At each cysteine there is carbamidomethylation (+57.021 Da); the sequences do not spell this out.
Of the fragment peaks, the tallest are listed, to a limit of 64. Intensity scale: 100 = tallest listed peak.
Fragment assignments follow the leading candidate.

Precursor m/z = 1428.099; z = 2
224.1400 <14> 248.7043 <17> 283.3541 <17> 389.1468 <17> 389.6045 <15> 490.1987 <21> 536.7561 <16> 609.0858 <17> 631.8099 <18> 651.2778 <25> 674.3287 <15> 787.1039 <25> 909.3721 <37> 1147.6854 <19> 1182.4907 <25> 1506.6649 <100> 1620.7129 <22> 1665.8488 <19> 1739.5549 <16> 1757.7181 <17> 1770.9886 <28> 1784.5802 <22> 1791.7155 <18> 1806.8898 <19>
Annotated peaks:
- int(CLD), 389.1468
- b4, 490.1987
- y5, 651.2778
- y8, 909.3721
- y10, 1182.4907
- y13, 1506.6649
- y14, 1620.7129
What it could be:
1. TCLDVDECELNPNICLSGNCENTK | 90%
Modified residues: only the fixed ones
Calculated monoisotopic mass: 2854.1878 Da
Explained intensity: 44%
Bond coverage: 6 of 23
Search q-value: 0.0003
Protein: Fibrillin-1 (fbn1, A0A8P4KN02)
Organism: Dicentrarchus labrax

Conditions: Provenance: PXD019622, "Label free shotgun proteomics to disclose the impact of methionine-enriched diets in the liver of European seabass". The origin of the sample is Dicentrarchus labrax. Experimental condition: material: liver; time: 85 days of feeding. Digestion was done with trypsin. For these measurements the instrument was Q Exactive.